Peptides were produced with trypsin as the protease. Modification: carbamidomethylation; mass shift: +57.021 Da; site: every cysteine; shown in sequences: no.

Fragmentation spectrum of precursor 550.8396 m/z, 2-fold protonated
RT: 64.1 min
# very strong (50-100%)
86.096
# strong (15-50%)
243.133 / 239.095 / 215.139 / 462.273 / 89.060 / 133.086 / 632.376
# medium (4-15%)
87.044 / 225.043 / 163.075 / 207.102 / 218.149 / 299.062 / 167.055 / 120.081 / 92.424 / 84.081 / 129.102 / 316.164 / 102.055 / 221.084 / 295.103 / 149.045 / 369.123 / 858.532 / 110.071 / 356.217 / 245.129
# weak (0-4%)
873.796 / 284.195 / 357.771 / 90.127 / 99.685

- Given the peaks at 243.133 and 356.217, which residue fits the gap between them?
  The spacing comes out at 113.084. That corresponds to leucine or isoleucine (L/I), residue mass 113.084.

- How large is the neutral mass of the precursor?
  The expression (m/z − 1.00728) × 2 evaluates to 1099.665 Da.

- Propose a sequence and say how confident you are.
    LELLGLPFAK: near certain

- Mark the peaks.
  - imm L/I, 86.096
- b2+, 243.133
- a2+, 215.139
- y4+, 462.273
- y6+, 632.376
- y2+, 218.149
- imm F, 120.081
- imm K-NH3, 84.081
- y1-H2O+, 129.102
- int PFA, 316.164
- imm E, 102.055
- b3+, 356.217
- int PF, 245.129
- int LLG, 284.195

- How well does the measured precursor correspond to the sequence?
  +0.5 ppm, based on a calculated m/z of 550.8393.

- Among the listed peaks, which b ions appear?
  b2 and b3.